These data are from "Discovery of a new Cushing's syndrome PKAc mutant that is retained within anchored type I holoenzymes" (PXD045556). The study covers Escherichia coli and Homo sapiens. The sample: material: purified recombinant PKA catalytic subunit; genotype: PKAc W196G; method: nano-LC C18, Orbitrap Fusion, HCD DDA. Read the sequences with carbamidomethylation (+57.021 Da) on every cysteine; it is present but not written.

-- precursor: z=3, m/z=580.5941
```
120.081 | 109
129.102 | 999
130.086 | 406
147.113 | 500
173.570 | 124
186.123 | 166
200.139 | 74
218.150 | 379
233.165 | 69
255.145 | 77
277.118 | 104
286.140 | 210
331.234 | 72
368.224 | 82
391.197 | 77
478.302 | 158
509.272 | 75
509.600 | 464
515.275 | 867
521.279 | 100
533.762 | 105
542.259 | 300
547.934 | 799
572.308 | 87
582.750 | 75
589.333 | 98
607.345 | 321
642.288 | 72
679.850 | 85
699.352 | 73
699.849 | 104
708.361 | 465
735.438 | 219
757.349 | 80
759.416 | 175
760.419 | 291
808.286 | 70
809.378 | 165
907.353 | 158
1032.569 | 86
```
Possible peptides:
* KGS[Phospho]EQES[Phospho]VKEFLAK [99%]
PTMs: phosphorylation on S3 and phosphorylation on S7
Chemical formula: C69H116N18O30P2
Theoretical neutral mass: 1738.7580 Da
Precursor mass error: +1.4 ppm
Intensity explained: 56%
Bond coverage: 7 of 13
Neutral mass: 1738.760 Da
Order taken from the database: K1-G2, S3-V8
Peaks accounted for: 120.081 is immonium F | 129.102 is y1-H2O+ | 130.086 is y1-NH3+ | 147.113 is y1+ | 186.123 is b2+ | 200.139 is y2-H2O+ | 218.150 is y2+ | 255.145 is b3-H3PO4+ | 277.118 is EF internal | 331.234 is y3+ | 368.224 is y6++ | 478.302 is y4+ | 547.934 is parent-H3PO4+++ | 582.750 is b10-H3PO4++ | 589.333 is y5-H2O+ | 607.345 is y5+ | 735.438 is y6+ | 757.349 is y13-H3PO4++ | 808.286 is b7-H3PO4+ | 907.353 is b8-H3PO4+ | 1032.569 is y9-H3PO4+